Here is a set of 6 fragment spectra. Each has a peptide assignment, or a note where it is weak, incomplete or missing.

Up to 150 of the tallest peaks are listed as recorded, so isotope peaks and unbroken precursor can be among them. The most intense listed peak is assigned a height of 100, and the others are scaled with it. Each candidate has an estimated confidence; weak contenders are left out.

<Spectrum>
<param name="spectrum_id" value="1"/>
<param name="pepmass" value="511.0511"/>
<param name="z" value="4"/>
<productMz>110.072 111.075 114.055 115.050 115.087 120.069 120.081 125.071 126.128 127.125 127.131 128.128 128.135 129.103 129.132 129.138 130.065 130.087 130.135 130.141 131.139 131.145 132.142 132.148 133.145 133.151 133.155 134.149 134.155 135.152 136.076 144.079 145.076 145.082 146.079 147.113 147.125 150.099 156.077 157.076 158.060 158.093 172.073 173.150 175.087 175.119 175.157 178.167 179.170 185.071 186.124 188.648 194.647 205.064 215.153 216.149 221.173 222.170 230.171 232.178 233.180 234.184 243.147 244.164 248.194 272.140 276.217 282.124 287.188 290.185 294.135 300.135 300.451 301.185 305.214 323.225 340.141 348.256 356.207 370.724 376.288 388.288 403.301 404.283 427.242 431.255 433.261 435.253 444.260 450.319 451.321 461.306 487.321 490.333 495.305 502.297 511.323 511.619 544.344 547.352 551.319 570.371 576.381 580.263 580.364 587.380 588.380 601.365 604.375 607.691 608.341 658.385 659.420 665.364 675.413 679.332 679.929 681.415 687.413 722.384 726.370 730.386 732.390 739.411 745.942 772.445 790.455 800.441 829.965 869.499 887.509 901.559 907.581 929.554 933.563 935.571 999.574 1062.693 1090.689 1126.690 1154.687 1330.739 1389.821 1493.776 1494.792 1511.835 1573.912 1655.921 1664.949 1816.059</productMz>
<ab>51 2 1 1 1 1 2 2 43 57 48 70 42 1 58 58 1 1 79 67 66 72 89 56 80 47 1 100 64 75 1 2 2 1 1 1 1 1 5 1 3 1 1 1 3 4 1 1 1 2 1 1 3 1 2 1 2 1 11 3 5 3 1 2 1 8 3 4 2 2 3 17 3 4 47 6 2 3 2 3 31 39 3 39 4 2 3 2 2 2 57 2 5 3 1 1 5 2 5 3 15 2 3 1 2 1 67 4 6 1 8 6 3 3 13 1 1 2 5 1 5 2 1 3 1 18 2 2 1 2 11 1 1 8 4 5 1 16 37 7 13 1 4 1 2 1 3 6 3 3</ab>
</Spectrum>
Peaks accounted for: 110.072 immonium H, 111.075 immonium H isotope, 115.050 internal GG, 126.128 reporter, 127.125 reporter, 127.131 reporter, 128.128 reporter, 128.135 reporter, 129.132 reporter, 129.138 reporter, 130.135 reporter, 130.141 reporter, 131.139 reporter, 131.145 reporter, 132.142 reporter, 132.148 reporter, 133.145 reporter, 133.151 reporter, 133.155 reporter, 134.149 reporter, 134.155 reporter, 135.152 reporter, 172.073 internal GGG, 205.064 internal M[Oxidation]G, 272.140 internal PW[Oxidation]-CO, 300.135 internal PW[Oxidation], 305.214 tag ion, 340.141 internal W[Oxidation]H, 376.288 a1, 404.283 b1, 444.260 y4^2+, 451.321 y1, 487.321 b2-CH4SO, 490.333 internal GK[TMTpro], 544.344 b3-CH4SO, 547.352 internal GGK[TMTpro], 551.319 b2, 570.371 y2-H2O, 588.380 y2, 601.365 b4-CH4SO, 604.375 internal GGGK[TMTpro], 608.341 b3, 658.385 b5-CH4SO, 665.364 b4, 722.384 b5, 745.942 y8^2+, 772.445 y3-H2O, 790.455 y3, 869.499 y4-H2O, 887.509 y4, 1090.689 b6-CH4SO, 1126.690 a6, 1154.687 b6, 1389.821 b8-CH4SO, 1573.912 y9-CH4SO
Call: [TMTpro]-VM[Oxidation]GGGK[TMTpro]PW[Oxidation]HK[TMTpro] (75%)

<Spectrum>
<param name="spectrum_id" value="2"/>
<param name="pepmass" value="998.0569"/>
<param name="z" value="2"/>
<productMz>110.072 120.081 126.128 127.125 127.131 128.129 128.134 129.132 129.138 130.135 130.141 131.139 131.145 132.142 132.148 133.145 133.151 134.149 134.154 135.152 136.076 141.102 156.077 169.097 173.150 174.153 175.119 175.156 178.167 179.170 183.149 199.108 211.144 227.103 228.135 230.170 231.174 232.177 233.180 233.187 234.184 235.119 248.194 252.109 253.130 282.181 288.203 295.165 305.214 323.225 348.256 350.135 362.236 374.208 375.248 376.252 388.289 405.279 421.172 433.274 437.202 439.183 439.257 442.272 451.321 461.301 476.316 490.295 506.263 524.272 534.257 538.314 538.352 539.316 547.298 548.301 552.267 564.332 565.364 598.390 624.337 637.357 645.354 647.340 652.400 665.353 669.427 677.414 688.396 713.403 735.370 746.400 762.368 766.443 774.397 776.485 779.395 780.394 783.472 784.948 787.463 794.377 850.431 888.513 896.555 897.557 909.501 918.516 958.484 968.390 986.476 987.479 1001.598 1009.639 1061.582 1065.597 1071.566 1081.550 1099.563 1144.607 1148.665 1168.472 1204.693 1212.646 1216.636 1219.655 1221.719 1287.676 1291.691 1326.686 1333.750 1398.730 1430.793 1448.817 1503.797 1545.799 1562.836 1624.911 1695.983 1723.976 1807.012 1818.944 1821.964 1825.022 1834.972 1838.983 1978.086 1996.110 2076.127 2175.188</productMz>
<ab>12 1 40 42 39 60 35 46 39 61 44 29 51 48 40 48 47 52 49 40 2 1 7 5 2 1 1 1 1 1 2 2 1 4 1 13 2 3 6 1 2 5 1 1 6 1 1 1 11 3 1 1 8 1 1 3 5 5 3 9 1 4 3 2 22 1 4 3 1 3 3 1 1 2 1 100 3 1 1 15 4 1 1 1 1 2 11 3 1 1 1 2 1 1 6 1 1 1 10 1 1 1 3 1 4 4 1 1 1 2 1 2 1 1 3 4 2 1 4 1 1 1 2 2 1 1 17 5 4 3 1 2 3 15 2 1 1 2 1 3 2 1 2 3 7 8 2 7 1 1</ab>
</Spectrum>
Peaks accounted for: 120.081 immonium F, 126.128 reporter, 127.125 reporter, 127.131 reporter, 128.129 reporter, 128.134 reporter, 129.132 reporter, 129.138 reporter, 130.135 reporter, 130.141 reporter, 131.139 reporter, 131.145 reporter, 132.142 reporter, 132.148 reporter, 133.145 reporter, 133.151 reporter, 134.149 reporter, 134.154 reporter, 135.152 reporter, 199.108 internal PE-CO, 227.103 internal PE, 228.135 internal LN, 305.214 tag ion, 362.236 b1, 405.279 a2, 433.274 b2, 439.183 internal PEE[Dehydrated]T, 439.257 internal E[Dehydrated]TIL, 451.321 y1, 548.301 b3, 552.267 internal PEE[Dehydrated]TI, 598.390 y2, 645.354 b4, 652.400 y3-NH3, 665.353 internal PEE[Dehydrated]TIL, 669.427 y3, 746.400 a5, 766.443 y4-NH3, 774.397 b5, 783.472 y4, 896.555 y5, 958.484 a7, 986.476 b7, 987.479 b7 isotope, 1009.639 y6, 1071.566 a8, 1081.550 b8-H2O, 1099.563 b8, 1204.693 y8-NH3, 1212.646 b9, 1221.719 y8, 1326.686 b10, 1430.793 y10-NH3, 1562.836 y11
Call: [TMTpro]-GADPEE[Dehydrated]TILNAFK[TMTpro] (75%); else [TMTpro]-GADPEET[Dehydrated]ILNAFK[TMTpro] (15%)
These differ only in where the modification sits.

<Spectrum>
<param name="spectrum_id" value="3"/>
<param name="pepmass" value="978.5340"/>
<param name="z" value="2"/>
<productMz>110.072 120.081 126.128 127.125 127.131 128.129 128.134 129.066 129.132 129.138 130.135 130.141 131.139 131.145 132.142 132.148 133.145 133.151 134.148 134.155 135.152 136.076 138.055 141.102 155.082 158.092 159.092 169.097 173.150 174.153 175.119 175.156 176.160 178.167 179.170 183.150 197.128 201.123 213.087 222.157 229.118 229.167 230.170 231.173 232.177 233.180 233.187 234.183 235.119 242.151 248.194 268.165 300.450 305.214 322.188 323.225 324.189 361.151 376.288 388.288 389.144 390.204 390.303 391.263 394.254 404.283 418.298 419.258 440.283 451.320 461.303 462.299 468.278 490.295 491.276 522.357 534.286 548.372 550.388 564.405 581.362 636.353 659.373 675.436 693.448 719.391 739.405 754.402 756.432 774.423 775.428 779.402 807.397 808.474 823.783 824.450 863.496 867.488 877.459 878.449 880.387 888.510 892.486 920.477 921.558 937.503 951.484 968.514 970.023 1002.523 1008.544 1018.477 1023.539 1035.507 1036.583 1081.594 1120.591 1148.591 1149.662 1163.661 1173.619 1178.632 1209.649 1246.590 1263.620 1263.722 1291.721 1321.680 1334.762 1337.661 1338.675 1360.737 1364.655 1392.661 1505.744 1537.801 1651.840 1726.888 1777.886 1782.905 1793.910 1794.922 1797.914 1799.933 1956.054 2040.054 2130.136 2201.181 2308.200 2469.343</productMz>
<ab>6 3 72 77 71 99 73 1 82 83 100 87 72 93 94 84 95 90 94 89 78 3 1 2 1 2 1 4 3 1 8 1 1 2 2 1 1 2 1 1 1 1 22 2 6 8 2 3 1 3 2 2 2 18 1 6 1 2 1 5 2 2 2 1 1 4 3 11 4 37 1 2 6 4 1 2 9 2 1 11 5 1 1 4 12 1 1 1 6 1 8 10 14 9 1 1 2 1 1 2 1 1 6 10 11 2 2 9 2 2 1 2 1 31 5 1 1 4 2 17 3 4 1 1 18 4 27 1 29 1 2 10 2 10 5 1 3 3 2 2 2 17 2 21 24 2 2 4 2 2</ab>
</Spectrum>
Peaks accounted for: 126.128 reporter, 127.125 reporter, 127.131 reporter, 128.129 reporter, 128.134 reporter, 129.132 reporter, 129.138 reporter, 130.135 reporter, 130.141 reporter, 131.139 reporter, 131.145 reporter, 132.142 reporter, 132.148 reporter, 133.145 reporter, 133.151 reporter, 134.148 reporter, 134.155 reporter, 135.152 reporter, 136.076 immonium Y, 305.214 tag ion, 389.144 internal AD[Dehydrated]GY, 391.263 a1, 419.258 b1, 451.320 y1, 462.299 a2, 490.295 b2, 564.405 y2, 675.436 y3-H2O, 693.448 y3, 779.402 a5, 807.397 b5, 808.474 y4, 892.486 a6, 920.477 b6, 921.558 y5, 970.023 precursor-NH3^2+, 1018.477 b7-NH3, 1035.507 b7, 1036.583 y6, 1120.591 a8, 1148.591 b8, 1149.662 y7, 1246.590 b9-NH3, 1263.620 b9, 1392.661 b10, 1505.744 b11, 1537.801 y11, 1956.054 precursor
Call: [TMTpro]-NAD[Dehydrated]GYIDLDELK[TMTpro] (85%)

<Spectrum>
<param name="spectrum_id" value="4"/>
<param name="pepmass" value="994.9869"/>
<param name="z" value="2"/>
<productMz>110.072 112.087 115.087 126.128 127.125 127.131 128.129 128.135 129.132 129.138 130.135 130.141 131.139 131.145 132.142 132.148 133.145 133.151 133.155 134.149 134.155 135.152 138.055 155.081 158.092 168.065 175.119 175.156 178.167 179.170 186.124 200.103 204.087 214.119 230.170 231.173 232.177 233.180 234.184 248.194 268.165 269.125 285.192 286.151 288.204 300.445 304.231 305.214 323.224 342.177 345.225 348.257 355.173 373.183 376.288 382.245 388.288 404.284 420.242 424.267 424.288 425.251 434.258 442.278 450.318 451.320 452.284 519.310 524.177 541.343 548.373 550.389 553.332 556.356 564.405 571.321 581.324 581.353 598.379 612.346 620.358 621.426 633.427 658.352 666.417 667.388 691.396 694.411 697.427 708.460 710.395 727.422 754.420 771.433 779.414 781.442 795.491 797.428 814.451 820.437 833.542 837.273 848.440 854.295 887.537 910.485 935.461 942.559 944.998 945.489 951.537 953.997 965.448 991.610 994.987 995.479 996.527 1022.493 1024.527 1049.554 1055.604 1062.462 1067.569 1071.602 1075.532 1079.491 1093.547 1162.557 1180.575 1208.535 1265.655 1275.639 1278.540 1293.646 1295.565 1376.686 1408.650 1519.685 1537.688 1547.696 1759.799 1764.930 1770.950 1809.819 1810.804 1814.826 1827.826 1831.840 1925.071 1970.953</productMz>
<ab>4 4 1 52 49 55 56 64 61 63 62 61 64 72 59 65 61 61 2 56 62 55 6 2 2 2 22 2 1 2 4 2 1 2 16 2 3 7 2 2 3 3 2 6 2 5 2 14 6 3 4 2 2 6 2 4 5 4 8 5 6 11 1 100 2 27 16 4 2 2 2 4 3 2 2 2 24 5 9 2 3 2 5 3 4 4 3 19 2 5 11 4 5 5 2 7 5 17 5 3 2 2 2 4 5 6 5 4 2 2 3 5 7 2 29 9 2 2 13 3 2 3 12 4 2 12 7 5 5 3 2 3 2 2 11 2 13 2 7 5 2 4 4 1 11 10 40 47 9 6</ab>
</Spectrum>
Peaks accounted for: 112.087 immonium R-NH3, 126.128 reporter, 127.125 reporter, 127.131 reporter, 128.129 reporter, 128.135 reporter, 129.132 reporter, 129.138 reporter, 130.135 reporter, 130.141 reporter, 131.139 reporter, 131.145 reporter, 132.142 reporter, 132.148 reporter, 133.145 reporter, 133.151 reporter, 133.155 reporter, 134.149 reporter, 134.155 reporter, 135.152 reporter, 155.081 internal PG, 158.092 y1-NH3, 175.119 y1, 268.165 internal PGL, 286.151 internal ER, 288.204 y2, 305.214 tag ion, 345.225 y3, 355.173 internal SER-H2O, 373.183 internal SER, 424.267 y4-H2O, 424.288 a1, 425.251 y4-NH3, 442.278 y4, 452.284 b1, 524.177 internal C[+47.9847]SER, 553.332 a2, 581.324 b2, 581.353 y5-NH3, 598.379 y5, 666.417 a3, 694.411 b3, 710.395 y6-NH3, 727.422 y6, 781.442 b4, 797.428 y7-NH3, 814.451 y7, 910.485 b5, 965.448 y8, 994.987 precursor^2+, 996.527 a6, 1024.527 b6, 1062.462 y9-NH3, 1079.491 y9, 1208.535 y10, 1278.540 y11-NH3, 1295.565 y11, 1408.650 y12, 1519.685 y13-H2O, 1537.688 y13, 1547.696 b10
Call: [+304.2071]-FELSENC[+47.9847]SERPGLR (40%)

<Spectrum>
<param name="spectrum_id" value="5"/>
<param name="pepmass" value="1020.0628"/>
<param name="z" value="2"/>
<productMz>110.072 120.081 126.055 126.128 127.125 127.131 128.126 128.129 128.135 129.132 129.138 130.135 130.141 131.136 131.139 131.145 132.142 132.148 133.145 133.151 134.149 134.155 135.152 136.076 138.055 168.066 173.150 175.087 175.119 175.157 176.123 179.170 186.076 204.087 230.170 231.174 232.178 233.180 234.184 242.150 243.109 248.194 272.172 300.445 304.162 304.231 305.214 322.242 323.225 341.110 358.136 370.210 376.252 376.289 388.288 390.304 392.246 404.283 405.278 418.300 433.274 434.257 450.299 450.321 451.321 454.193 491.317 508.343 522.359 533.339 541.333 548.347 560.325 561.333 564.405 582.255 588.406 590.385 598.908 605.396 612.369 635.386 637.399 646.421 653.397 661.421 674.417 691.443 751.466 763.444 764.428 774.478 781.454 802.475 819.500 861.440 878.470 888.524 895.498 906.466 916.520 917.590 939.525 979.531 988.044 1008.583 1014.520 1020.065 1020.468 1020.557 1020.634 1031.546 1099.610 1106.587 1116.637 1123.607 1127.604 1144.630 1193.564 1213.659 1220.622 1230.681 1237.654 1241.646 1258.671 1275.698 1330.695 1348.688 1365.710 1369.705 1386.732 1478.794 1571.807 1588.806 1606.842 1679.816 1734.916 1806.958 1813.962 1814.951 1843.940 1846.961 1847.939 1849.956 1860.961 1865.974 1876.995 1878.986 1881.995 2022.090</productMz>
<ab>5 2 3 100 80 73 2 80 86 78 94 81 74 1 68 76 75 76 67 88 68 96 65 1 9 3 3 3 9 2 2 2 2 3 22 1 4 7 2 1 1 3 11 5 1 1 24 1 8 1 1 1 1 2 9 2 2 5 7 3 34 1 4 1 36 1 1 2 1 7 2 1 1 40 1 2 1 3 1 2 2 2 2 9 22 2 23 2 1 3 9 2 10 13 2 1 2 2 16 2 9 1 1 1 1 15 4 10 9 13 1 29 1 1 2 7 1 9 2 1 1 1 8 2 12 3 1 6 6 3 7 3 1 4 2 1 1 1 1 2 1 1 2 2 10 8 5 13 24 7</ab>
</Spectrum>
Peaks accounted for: 126.128 reporter, 127.125 reporter, 127.131 reporter, 128.126 reporter, 128.129 reporter, 128.135 reporter, 129.132 reporter, 129.138 reporter, 130.135 reporter, 130.141 reporter, 131.136 reporter, 131.139 reporter, 131.145 reporter, 132.142 reporter, 132.148 reporter, 133.145 reporter, 133.151 reporter, 134.149 reporter, 134.155 reporter, 135.152 reporter, 242.150 internal QI, 243.109 internal QN, 305.214 tag ion, 358.136 internal QND, 370.210 internal QIQ, 405.278 a1, 433.274 b1, 451.321 y1, 533.339 a2, 561.333 b2, 635.386 y2-H2O, 646.421 a3, 653.397 y2, 674.417 b3, 763.444 y3-H2O, 764.428 y3-NH3, 774.478 a4, 781.454 y3, 802.475 b4, 878.470 y4-NH3, 888.524 a5, 895.498 y4, 916.520 b5, 1008.583 y5, 1014.520 b6-NH3, 1020.065 precursor^2+, 1031.546 b6, 1106.587 y6-NH3, 1116.637 a7, 1123.607 y6, 1127.604 b7-NH3, 1144.630 b7, 1220.622 y7-NH3, 1230.681 a8, 1237.654 y7, 1241.646 b8-NH3, 1258.671 b8, 1348.688 y8-NH3, 1365.710 y8, 1369.705 b9-NH3, 1386.732 b9, 1478.794 y9, 1588.806 b10, 1606.842 y10
Call: [TMTpro]-QQIQNDLNQW[Oxidation]K[TMTpro] (90%)

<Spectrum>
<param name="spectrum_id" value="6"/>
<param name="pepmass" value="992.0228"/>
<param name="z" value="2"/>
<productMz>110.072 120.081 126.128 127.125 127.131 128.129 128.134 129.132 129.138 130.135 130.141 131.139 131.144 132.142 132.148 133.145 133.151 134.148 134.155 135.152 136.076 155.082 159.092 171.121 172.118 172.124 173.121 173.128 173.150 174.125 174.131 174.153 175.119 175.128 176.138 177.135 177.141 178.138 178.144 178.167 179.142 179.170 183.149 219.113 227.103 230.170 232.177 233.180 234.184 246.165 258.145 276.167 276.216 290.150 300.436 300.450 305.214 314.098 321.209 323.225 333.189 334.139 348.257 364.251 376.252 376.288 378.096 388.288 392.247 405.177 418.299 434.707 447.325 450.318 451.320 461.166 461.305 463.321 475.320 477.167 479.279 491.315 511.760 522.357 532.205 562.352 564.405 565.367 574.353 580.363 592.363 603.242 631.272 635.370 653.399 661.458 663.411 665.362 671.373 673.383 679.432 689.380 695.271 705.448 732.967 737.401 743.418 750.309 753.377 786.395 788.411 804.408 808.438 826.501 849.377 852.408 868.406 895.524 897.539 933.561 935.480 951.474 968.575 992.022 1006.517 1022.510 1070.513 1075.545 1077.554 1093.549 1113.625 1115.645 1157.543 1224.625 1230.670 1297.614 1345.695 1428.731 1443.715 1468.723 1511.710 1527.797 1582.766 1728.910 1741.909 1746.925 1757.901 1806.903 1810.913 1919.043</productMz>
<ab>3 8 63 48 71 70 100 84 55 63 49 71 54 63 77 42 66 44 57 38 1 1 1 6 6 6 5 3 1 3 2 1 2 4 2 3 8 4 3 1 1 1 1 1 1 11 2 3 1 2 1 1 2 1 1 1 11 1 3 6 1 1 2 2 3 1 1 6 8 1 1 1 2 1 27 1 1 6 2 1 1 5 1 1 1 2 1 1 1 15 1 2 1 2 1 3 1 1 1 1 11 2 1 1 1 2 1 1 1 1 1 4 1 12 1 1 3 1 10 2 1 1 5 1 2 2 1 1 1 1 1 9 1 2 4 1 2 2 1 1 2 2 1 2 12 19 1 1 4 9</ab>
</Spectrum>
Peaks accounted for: 120.081 immonium F, 126.128 reporter, 127.125 reporter, 127.131 reporter, 128.129 reporter, 128.134 reporter, 129.132 reporter, 129.138 reporter, 130.135 reporter, 130.141 reporter, 131.139 reporter, 131.144 reporter, 132.142 reporter, 132.148 reporter, 133.145 reporter, 133.151 reporter, 134.148 reporter, 134.155 reporter, 135.152 reporter, 290.150 internal FAA, 305.214 tag ion, 334.139 internal DFA, 348.257 a1, 376.252 b1, 405.177 internal DFAA, 447.325 a2, 451.320 y1, 475.320 b2, 562.352 y2-H2O, 580.363 y2, 679.432 y3, 753.377 b4, 804.408 y11^2+, 826.501 y4, 868.406 b5, 897.539 y5, 968.575 y6, 992.022 precursor^2+, 1115.645 y7, 1157.543 b8, 1230.670 y8, 1345.695 y9
Call: [TMTpro]-AVM[Dioxidation]DDFAAFVEK[TMTpro] (90%)

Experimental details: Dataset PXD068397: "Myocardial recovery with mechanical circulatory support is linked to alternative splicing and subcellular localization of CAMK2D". organism=Homo sapiens. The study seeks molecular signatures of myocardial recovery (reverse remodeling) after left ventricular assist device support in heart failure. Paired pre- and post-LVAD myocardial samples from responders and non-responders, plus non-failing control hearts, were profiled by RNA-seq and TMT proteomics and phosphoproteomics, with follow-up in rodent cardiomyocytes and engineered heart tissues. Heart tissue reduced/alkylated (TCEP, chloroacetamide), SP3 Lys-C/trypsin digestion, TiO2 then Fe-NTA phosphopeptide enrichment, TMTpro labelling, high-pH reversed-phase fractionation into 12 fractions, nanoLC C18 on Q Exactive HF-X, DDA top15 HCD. The digestion used trypsin. The instrument used was Q Exactive HF-X. Charge deconvolution was applied to those fragments whose charge was readable.